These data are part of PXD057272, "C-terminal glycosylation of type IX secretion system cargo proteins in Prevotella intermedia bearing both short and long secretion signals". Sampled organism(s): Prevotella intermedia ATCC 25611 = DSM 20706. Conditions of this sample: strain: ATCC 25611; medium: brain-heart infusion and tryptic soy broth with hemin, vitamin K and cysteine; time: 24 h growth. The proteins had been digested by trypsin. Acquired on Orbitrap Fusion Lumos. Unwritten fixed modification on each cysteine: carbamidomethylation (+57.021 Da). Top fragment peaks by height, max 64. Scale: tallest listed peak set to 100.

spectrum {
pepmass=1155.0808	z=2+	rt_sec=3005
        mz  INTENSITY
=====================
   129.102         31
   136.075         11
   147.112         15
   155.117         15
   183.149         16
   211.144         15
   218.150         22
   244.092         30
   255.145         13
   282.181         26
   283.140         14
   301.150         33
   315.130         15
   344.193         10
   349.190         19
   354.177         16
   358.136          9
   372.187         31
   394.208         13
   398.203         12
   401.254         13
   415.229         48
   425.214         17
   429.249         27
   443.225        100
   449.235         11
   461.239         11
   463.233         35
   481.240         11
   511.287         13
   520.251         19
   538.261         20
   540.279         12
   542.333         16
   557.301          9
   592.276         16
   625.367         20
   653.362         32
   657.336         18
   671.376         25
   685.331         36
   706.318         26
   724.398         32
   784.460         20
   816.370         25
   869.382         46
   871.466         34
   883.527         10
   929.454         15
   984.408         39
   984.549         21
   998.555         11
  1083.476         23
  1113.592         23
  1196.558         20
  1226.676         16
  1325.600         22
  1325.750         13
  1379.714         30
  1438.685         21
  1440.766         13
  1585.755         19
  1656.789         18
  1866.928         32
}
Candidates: {"KGDAAPIAFIELVDYNENMAK": "firm, 99%"}
Modified residues: none
Elemental formula: C103H161N25O33S
Calculated mass: 2308.1409 Da
Precursor error: +2.6 ppm
Share of listed intensity explained: 78%
Backbone bonds with an ion: 18 of 20
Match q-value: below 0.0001
Species: Prevotella intermedia
Measured neutral mass: 2308.147 Da
Residues the ladder does not order: K1-D3
Ions assigned:
b5	443.225
a5	415.229
y7	869.382
y8	984.408
y4	463.233
b9	871.466
b3	301.150
b8	724.398
y16	1866.928
b7	653.362
b4	372.187
y1-H2O	129.102
internal-NE	244.092
internal-PIAF	429.249
internal-API	282.181
y6	706.318
internal-PIAFIE	671.376
b11	1113.592
y9	1083.476
y2	218.150
y11	1325.600
y12	1438.685
b10	984.549
a7	625.367
y10	1196.558
y13	1585.755
y3	349.190
y14	1656.789
b5-H2O	425.214
b4-H2O	354.177
y5	592.276
b12	1226.676
internal-PIAFI	542.333
internal-PI-CO	183.149
internal-PI	211.144
y1	147.112
internal-GDAA	315.130
b3-H2O	283.140
b14	1440.766
b13	1325.750
b6	540.279
imm. Y	136.075
internal-AFIE	461.239
a4	344.193
internal-NEN	358.136
b11 2+	557.301